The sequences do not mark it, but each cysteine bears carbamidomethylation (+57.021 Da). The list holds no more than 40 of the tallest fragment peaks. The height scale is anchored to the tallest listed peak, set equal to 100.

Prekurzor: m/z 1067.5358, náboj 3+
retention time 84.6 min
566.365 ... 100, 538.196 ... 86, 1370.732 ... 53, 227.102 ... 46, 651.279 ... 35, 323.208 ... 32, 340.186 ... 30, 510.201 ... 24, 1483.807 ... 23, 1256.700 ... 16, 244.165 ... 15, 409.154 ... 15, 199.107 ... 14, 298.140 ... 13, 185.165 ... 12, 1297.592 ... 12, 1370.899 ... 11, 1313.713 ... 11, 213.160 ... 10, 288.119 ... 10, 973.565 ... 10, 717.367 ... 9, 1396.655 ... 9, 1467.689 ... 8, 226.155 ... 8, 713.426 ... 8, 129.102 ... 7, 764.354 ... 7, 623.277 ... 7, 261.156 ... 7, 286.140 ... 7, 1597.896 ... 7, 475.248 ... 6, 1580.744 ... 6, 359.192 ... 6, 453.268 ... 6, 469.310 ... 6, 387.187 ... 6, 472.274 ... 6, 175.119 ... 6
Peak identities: {"244.17": "y2", "469.31": "y4", "566.37": "y5", "713.43": "y6", "129.10": "y1-H2O", "226.16": "y2-H2O"}
Proposed sequence: [Acetyl]-SKYGPPCPSCPAPEFLGGPSVFLFPPKPK - 0.60
Precursor neutral mass: 3199.586 Da

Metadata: Organism(s): Homo sapiens. Sample details: clinical group: histologically normal; time: adult; material: ovary; extract: basic reversed-phase peptide fractionation; method: basic reversed-phase fractionation, LTQ Orbitrap Elite; fraction: 12. Precursors were fragmented using HCD.